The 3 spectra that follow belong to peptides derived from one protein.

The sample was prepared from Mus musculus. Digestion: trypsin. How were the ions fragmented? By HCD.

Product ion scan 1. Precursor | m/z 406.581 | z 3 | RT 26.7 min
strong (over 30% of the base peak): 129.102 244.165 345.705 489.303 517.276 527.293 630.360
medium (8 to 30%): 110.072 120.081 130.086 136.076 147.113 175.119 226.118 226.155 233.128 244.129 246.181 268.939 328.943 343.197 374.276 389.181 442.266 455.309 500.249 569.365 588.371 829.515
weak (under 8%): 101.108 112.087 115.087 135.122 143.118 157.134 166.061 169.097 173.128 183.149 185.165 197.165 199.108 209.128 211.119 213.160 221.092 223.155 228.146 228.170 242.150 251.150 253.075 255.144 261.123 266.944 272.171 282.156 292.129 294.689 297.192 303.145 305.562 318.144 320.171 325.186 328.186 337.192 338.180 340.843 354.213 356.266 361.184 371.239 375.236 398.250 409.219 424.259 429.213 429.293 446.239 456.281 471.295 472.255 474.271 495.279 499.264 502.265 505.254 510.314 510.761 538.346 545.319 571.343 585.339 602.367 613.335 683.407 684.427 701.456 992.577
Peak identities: 101.11 a1; 129.10 y1-H2O; 130.09 y1-NH3; 136.08 immonium Y; 147.11 y1; 209.13 b2-NH3; 226.16 b2; 228.17 y2-H2O; 242.15 int GAL; 246.18 y2; 292.13 int YGA; 294.69 y5^2; 318.14 int PYG; 328.19 int LVD; 343.20 int VDK; 356.27 y3-H2O; 374.28 y3; 389.18 int PYGA; 429.21 b4-NH3; 442.27 int VDKV; 446.24 b4; 456.28 int LVDK; 471.30 y4-H2O; 489.30 y4; 499.26 b5-H2O; 500.25 b5-NH3; 502.27 int PYGAL; 517.28 b5; 545.32 y10^2; 571.34 y5-NH3; 588.37 y5; 602.37 a6; 613.34 b6-NH3; 630.36 b6; 684.43 y6-NH3; 701.46 y6; 829.52 y8; 992.58 y9
Rank 1: KPYGALVDKVK
Estimated probability: 99%
Alternatives: -

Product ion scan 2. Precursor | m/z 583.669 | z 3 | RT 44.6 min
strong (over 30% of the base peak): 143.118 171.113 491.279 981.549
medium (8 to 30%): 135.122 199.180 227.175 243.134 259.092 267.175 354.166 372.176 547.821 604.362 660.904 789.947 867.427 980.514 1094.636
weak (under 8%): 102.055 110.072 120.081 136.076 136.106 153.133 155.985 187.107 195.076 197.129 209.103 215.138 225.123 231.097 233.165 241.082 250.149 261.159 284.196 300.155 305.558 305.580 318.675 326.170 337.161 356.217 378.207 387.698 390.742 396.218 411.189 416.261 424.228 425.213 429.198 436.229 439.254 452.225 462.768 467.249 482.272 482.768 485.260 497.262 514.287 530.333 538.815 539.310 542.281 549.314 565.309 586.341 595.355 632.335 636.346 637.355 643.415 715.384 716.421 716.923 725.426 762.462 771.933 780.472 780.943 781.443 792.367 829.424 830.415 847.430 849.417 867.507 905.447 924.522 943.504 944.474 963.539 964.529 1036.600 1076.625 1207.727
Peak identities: 102.06 immonium E; 110.07 immonium H; 135.12 y1-H2O; 136.11 y1-NH3; 143.12 a2; 153.13 y1; 171.11 b2; 199.18 int LL-CO; 215.14 int LE-CO; 225.12 int LE-H2O; 227.18 int LL; 231.10 int EE-CO; 241.08 int EE-H2O; 243.13 int LE; 250.15 y2-NH3; 259.09 int EE; 267.18 y2; 284.20 int LIG; 300.16 b3; 354.17 int LEE-H2O; 356.22 int ELL; 372.18 int LEE; 378.21 y3-H2O; 390.74 y6^2; 396.22 y3; 411.19 b4-H2O; 429.20 b4; 462.77 y8^2; 482.27 y9-H2O^2; 482.77 y9-NH3^2; 485.26 int LEEL; 491.28 y9^2; 514.29 a5; 530.33 y4; 538.82 y10-H2O^2; 539.31 y10-NH3^2; 542.28 b5; 547.82 y10^2; 595.36 y11-H2O^2; 604.36 y11^2; 637.36 b6-H2O; 643.42 y5; 660.90 y12^2; 716.42 y13-H2O^2; 716.92 y13-H2O^2 M+1; 725.43 y13^2; 762.46 y6-H2O; 780.47 y6; 780.94 y14-H2O^2; 781.44 y14-H2O^2 M+1; 789.95 y14^2; 867.51 y7; 924.52 y8; 963.54 y9-H2O; 964.53 y9-NH3; 981.55 y9; 1076.63 y10-H2O; 1094.64 y10; 1207.73 y11
Rank 1: GLEELLIGGSHLK(+6.02)ENK(+6.02)
Estimated probability: 99%
Alternatives: -

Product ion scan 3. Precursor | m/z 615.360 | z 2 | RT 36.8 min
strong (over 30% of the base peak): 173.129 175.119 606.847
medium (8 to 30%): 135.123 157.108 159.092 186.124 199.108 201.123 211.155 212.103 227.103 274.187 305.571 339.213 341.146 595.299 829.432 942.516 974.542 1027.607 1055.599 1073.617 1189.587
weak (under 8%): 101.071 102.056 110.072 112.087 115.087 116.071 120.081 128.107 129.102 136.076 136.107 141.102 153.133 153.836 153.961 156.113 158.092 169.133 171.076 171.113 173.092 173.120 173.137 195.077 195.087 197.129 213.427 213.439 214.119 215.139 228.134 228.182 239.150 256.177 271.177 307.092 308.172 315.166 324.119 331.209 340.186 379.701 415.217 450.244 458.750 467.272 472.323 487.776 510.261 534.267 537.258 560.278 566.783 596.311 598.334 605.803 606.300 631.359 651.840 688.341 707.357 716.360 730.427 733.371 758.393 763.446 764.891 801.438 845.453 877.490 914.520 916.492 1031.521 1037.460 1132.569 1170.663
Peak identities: 101.07 immonium Q; 112.09 immonium R-NH3; 136.08 immonium Y; 157.11 y1-H2O; 158.09 y1-NH3; 175.12 y1; 228.18 a2; 239.15 b2-NH3; 256.18 b2; 271.18 y2-NH3; 379.70 b6^2; 415.22 b7^2; 450.24 b4-NH3; 467.27 b4; 472.32 y4; 487.78 y8^2; 606.85 prec-NH3^2; 758.39 b6; 763.45 y6; 801.44 a7; 829.43 b7; 877.49 y7; 914.52 a8; 942.52 b8; 974.54 y8; 1027.61 a9; 1055.60 b9; 1073.62 y9
Rank 1: RVPNYQALLR
Estimated probability: 99%
Alternatives: -

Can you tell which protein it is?
Collagen alpha-1(VI) chain (Col6a1, Q04857).

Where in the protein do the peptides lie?
KPYGALVDKVK (52-62), GLEELLIGGSHLKENK (135-150), RVPNYQALLR (1002-1011).

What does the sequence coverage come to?
Sequence coverage: 37/1025 residues, 4%.